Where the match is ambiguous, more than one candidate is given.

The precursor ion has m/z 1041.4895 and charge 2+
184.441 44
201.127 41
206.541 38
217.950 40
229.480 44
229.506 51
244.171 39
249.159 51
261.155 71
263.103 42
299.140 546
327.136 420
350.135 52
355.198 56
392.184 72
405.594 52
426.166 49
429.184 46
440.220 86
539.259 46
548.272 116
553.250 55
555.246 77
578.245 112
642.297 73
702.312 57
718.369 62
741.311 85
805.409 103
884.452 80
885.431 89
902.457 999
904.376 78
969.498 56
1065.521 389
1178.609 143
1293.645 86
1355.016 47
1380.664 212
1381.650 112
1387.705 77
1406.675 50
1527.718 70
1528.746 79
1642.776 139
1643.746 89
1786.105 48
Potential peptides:
* YYIDFSDLYPSGLSEANK (99%)
Modifications: none; Calculated mass: 2080.9630 Da; Error: +0.7 ppm; Observed mass: 2080.964 Da; Residues whose order the peaks leave open: G12-L13, S14-A16, N17-K18
Peaks accounted for: [(261.155, "y2"), (263.103, "int. DF"), (299.140, "a2"), (327.136, "b2"), (350.135, "int. DFS"), (355.198, "int. PSGL"), (392.184, "int. YID"), (440.220, "b3"), (548.272, "y5"), (555.246, "b4"), (702.312, "b5"), (718.369, "y7"), (805.409, "y8"), (884.452, "y9-H2O"), (885.431, "y9-NH3"), (902.457, "y9"), (904.376, "b7"), (1065.521, "y10"), (1178.609, "y11"), (1293.645, "y12"), (1380.664, "y13"), (1527.718, "y14"), (1642.776, "y15")]

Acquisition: Conditions of this sample: organism: Plasmodium falciparum; strain: NF54; extract: streptavidin pull-down of biotinylated proteins; method: nanoLC-MS/MS Orbitrap Exploris 480 DDA positive mode. The sample was digested using trypsin. The method of fragmentation was HCD.